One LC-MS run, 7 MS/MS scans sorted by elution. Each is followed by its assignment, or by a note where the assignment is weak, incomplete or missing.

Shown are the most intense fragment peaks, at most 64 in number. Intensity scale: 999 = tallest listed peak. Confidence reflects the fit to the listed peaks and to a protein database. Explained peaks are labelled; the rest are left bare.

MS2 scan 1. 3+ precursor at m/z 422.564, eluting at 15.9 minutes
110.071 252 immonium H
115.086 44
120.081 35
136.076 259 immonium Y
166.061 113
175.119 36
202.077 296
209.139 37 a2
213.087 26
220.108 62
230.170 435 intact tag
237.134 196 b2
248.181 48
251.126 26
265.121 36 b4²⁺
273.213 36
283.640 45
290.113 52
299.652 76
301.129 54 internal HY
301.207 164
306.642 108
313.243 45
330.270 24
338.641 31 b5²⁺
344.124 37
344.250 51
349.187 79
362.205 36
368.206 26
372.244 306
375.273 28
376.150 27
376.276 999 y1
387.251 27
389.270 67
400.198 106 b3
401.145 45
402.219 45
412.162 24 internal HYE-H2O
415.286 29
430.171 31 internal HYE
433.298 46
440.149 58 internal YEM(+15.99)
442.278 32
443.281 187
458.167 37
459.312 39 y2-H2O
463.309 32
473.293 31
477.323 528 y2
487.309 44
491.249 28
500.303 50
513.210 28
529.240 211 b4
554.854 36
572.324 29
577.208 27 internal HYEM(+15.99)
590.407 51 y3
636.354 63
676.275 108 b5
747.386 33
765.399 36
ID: VHYEM(+15.99)ITK(+229.16) - very strong
Bonds covered: 6 of 7; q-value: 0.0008; Order taken from the database: V1-H2

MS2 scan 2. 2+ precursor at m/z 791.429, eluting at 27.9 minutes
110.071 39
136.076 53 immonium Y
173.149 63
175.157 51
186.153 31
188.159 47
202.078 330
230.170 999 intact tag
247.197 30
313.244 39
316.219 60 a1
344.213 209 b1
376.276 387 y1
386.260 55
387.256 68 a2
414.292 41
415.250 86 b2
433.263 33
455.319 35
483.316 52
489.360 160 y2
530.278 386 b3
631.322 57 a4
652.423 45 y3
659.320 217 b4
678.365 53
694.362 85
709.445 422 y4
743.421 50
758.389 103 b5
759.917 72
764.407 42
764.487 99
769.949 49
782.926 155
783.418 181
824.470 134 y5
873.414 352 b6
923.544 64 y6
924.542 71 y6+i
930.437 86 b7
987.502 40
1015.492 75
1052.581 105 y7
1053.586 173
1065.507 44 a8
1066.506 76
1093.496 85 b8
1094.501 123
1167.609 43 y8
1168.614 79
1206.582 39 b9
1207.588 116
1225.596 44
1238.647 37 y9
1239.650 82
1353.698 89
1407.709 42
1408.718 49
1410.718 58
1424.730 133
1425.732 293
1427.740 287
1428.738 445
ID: (+229.16)-NADEVDGYLK(+229.16) - very strong
Bonds covered: 9 of 9; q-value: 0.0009; Order taken from the database: none

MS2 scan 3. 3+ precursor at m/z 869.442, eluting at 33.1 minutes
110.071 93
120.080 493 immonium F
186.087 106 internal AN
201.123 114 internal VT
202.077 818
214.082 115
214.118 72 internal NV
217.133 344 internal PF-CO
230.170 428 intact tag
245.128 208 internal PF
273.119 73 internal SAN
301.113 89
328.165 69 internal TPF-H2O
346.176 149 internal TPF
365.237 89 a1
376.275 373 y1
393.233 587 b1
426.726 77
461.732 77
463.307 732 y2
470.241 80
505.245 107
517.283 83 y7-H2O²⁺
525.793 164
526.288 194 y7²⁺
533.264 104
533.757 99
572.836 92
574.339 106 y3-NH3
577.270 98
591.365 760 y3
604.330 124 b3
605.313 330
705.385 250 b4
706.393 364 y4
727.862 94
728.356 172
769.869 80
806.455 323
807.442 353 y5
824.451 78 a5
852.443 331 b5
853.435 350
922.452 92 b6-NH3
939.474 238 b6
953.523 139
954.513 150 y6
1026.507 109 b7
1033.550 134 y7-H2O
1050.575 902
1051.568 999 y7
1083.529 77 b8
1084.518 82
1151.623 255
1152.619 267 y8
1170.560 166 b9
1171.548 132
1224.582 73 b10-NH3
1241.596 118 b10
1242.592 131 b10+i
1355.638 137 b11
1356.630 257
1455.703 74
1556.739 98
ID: (+229.16)-YPNTFSSGSANVTPFTN(+0.98)QSK(+229.16) - weak; or (+229.16)-YPNTFSSGSAN(+0.98)VTPFTNQSK(+229.16) - weak
Localization is not certain.

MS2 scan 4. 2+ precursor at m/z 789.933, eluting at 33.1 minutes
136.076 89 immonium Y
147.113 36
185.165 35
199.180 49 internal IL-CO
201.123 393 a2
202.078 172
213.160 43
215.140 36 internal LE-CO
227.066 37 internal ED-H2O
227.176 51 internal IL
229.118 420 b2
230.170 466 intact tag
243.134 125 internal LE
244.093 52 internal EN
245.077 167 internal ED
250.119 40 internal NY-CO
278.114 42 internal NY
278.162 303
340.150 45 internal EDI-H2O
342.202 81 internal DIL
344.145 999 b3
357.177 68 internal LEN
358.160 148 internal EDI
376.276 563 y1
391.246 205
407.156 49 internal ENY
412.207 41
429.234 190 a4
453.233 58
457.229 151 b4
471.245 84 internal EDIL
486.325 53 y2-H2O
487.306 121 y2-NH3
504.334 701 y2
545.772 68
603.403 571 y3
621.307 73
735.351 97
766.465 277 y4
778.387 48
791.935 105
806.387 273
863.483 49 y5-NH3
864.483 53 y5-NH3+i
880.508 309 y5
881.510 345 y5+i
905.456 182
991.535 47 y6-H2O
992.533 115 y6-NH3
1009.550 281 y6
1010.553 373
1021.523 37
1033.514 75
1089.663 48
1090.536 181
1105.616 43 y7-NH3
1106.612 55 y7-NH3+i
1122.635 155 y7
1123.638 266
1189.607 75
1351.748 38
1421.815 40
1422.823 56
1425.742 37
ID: VEDILENYVQK(+229.16) - very strong
Bonds covered: 9 of 10; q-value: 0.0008; Order taken from the database: V1-E2

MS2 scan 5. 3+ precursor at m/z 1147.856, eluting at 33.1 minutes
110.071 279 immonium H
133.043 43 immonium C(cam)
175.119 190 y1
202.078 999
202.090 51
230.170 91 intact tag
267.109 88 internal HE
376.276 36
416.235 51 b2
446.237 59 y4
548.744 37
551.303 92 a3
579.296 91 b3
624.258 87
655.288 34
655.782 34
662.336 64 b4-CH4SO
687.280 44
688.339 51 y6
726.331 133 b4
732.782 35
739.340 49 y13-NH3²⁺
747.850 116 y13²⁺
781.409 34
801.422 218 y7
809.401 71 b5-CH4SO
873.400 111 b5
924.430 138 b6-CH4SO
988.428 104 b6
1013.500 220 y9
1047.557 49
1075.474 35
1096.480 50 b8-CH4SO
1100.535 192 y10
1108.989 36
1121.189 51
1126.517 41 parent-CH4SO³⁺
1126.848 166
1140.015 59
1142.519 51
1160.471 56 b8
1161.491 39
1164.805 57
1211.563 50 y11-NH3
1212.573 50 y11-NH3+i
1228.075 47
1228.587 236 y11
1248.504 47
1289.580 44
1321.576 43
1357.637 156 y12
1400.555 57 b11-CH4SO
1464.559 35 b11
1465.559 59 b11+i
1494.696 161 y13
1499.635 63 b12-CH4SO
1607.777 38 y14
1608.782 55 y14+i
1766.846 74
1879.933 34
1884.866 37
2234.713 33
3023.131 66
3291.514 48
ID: (+229.16)-GEYM(+15.99)FN(+0.98)GDSC(+57.02)GVISAIHEQSPDINQGVDR - very strong
Bonds covered: 17 of 28; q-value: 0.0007; Order taken from the database: G1-E2, G7-D8, S9-G11, V12-A15, P21-D22, N24-Q25, G26-D28

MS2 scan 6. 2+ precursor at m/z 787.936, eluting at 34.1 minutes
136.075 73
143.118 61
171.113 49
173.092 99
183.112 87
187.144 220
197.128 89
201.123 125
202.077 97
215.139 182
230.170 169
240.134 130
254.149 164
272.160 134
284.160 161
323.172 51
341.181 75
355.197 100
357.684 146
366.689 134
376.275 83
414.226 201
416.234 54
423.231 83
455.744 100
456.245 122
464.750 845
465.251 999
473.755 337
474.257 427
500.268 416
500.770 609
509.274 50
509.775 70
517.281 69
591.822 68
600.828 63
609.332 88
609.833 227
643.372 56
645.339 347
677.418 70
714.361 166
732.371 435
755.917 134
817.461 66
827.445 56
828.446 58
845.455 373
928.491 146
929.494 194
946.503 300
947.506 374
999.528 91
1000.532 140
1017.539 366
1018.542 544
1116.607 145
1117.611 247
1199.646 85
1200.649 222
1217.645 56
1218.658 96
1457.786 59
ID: no confident match

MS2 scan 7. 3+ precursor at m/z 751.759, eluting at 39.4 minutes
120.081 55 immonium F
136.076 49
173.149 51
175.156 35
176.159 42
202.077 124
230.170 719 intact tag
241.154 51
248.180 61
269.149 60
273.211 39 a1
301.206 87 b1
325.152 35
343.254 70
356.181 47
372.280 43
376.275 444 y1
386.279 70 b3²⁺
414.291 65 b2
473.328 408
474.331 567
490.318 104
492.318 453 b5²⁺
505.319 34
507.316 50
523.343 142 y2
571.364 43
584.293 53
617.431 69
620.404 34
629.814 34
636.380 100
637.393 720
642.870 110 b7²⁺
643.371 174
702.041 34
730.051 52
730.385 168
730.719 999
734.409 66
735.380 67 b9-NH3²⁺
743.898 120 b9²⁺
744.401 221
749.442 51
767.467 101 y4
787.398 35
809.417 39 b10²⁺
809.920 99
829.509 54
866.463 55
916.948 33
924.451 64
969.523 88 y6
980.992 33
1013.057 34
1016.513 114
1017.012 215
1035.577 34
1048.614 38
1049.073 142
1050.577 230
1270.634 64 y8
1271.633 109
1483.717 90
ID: (+229.16)-AIK(+229.16)PDWDSDMLFK(+229.16) - very strong
Bonds covered: 9 of 12; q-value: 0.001; Order taken from the database: P4-D5, W6-D7, S8-D9

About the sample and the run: The sample is from Chryseobacterium sp. P567. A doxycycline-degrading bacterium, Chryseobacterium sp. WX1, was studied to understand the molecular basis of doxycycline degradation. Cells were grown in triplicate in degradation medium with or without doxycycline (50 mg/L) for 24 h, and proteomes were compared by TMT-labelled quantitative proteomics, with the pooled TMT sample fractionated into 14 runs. Conditions of this sample: strain: WX1; material: cells; time: 24 h; medium: doxycycline degradation medium. Proteins were digested with trypsin. Peptides were fragmented with HCD and the spectra were recorded on Orbitrap Exploris 480.